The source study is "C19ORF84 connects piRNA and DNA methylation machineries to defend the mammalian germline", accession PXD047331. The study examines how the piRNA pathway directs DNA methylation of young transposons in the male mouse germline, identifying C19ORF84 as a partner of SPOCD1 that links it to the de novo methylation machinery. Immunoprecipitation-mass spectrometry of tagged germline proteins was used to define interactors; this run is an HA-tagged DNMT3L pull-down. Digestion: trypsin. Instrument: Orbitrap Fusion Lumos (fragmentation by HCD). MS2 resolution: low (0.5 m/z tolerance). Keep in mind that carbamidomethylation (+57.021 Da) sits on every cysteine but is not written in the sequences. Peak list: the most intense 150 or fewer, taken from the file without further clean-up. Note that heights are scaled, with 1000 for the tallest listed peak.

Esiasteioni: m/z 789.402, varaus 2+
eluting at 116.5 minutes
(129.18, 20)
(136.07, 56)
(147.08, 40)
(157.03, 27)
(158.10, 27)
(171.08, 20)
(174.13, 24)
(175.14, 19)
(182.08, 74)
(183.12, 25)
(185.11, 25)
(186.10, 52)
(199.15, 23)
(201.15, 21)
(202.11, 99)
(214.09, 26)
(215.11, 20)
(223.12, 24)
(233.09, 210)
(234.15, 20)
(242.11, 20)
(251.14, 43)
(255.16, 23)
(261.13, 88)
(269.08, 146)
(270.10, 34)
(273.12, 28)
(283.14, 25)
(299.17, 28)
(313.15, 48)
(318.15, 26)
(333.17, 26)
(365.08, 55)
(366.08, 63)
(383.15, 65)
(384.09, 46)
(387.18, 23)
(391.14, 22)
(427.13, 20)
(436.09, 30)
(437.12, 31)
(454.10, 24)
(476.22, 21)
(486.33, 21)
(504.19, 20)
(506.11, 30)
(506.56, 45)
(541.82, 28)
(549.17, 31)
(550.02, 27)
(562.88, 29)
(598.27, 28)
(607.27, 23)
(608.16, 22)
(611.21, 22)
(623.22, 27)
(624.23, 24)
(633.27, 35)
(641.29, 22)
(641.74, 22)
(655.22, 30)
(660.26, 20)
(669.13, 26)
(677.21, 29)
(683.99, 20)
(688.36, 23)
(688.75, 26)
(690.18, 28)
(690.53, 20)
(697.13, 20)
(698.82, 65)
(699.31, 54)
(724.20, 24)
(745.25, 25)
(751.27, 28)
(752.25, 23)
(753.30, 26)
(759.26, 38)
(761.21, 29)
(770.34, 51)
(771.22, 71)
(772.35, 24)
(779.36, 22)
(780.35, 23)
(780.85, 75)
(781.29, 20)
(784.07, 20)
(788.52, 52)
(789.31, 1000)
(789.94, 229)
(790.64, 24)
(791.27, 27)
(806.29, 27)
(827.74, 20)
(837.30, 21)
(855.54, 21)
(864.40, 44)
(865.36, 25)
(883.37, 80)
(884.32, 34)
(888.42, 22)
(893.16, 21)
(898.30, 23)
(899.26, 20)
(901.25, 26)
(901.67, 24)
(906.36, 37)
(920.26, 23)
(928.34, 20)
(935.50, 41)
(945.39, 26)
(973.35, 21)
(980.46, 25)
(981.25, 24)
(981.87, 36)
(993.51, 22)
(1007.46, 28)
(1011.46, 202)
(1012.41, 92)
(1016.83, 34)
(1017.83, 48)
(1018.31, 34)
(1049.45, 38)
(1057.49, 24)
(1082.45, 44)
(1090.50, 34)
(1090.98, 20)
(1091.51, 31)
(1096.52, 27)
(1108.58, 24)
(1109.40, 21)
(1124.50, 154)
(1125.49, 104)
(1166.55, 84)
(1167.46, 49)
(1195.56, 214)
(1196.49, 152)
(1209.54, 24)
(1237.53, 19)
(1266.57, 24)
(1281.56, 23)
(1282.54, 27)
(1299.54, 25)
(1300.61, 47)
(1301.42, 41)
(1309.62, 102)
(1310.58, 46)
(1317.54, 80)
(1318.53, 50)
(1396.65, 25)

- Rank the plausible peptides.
  LFGSVEHLQLANSY
Probability: 99%
Competing matches: -

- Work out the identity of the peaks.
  [(136.07, "imm. Y"), (182.08, "y1"), (233.09, "a2"), (261.13, "b2"), (269.08, "y2"), (318.15, "b3"), (365.08, "y3-H2O"), (366.08, "y3-NH3"), (383.15, "y3"), (387.18, "b4-H2O"), (436.09, "y4-H2O"), (437.12, "y4-NH3"), (454.10, "y4"), (476.22, "a5"), (504.19, "b5"), (549.17, "y5-H2O"), (633.27, "b6"), (698.82, "b13++"), (770.34, "b7"), (780.35, "precursor-H2O++"), (883.37, "b8"), (884.32, "b8 isotope"), (945.39, "y8"), (1011.46, "b9"), (1012.41, "b9 isotope"), (1124.50, "b10"), (1125.49, "b10 isotope"), (1195.56, "b11"), (1196.49, "b11 isotope"), (1299.54, "y12-H2O"), (1309.62, "b12"), (1310.58, "b12 isotope"), (1317.54, "y12"), (1318.53, "y12 isotope"), (1396.65, "b13")]

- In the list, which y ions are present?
  y1, y2, y3, y4, y8 and y12.

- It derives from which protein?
  Lipase maturation factor 2 (Lmf2, Q8C3X8), residues 438 to 451.

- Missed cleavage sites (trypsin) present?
  The peptide contains none.